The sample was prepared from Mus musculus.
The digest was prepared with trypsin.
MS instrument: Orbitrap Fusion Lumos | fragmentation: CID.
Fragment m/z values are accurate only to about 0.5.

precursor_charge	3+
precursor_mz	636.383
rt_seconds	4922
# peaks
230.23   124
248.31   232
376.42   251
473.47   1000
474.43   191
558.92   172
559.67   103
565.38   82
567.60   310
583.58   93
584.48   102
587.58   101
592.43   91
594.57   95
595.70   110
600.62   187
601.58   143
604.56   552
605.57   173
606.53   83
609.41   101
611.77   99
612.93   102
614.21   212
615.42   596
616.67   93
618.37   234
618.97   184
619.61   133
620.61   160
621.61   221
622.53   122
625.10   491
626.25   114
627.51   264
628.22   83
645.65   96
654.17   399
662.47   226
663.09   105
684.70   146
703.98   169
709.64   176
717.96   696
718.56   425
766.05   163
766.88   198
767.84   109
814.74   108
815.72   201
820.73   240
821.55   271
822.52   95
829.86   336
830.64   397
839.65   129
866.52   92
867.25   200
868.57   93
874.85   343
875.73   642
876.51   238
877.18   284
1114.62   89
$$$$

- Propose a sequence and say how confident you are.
  (+229.16)-K(+229.16)LTGGSNW(+3.99)QPK(+229.16) - 90%

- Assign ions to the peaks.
  473.47 is y2, 717.96 is b9(2+), 604.56 is y9(2+), 654.17 is b8(2+), 376.42 is y1, 474.43 is y2 13C, 558.92 is b7(2+), 587.58 is b1